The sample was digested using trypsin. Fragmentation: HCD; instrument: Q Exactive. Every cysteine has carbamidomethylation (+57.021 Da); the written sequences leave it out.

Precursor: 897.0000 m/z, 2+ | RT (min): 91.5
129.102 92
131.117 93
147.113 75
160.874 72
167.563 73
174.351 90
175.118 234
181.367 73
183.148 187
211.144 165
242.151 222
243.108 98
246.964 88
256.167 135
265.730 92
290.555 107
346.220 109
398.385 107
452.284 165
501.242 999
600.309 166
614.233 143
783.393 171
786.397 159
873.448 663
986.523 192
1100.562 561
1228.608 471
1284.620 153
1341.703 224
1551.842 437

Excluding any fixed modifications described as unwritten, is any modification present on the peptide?
The answer is no.

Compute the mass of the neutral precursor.
Mass (neutral) 1791.985 Da, computed as (m/z − 1.00728) × 2.

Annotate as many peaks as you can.
y1 +R at 175.118 | y4 +PND at 501.242 | y5 +V at 600.309 | y7 +SV at 786.397 | y8 +S at 873.448 | y9 +L at 986.523 | y10 +N at 1100.562 | y11 +Q at 1228.608 | y12 +L at 1341.703 | y14 +PL at 1551.842 | b2 +LQ at 242.151 | b4 +PL at 452.284 | internal-PL-CO at 183.148 | internal-PL at 211.144 | internal-QN at 243.108

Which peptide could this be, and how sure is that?
LQPLLQNLSSVVPNDR (prob. 99%)